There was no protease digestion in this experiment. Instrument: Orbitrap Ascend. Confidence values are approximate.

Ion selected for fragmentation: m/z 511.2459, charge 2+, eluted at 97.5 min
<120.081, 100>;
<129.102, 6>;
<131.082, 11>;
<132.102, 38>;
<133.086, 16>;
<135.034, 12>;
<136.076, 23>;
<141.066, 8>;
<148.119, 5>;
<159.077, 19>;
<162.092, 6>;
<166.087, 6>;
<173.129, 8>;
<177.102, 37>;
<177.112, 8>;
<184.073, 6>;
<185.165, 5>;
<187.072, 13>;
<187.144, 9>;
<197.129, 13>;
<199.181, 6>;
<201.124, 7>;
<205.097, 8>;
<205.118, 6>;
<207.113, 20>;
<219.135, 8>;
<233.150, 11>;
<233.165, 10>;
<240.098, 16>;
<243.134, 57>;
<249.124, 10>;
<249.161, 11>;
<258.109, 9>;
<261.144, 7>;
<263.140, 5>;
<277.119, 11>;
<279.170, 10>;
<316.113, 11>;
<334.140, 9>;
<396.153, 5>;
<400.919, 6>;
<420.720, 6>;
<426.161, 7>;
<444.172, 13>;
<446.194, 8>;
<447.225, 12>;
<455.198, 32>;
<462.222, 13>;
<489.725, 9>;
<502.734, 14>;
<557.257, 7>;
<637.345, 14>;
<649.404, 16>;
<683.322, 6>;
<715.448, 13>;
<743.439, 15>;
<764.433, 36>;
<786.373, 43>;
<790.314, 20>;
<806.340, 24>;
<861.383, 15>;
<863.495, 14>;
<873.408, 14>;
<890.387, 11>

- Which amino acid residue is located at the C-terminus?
  Leucine or isoleucine (L/I).

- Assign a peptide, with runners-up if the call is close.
  GEEQIGFEL
P(correct): 99%
Alternatives: n/a

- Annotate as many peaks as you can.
  120.081 = imm(F) | 132.102 = y1 | 159.077 = a2 | 187.072 = b2 | 243.134 = y2-18 | 261.144 = y2 | 316.113 = b3 | 334.140 = internal-GFE | 426.161 = b4-18 | 444.172 = b4 | 447.225 = y4-18 | 502.734 = prec-17^2 | 557.257 = b5 | 890.387 = b8

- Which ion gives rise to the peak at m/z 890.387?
  m/z 890.387 = b8; the first 8 residues (GEEQIGFE), charge 1+.

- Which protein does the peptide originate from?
  Ubiquitin carboxyl-terminal hydrolase 1 (USP1, O94782), residues 417 to 425.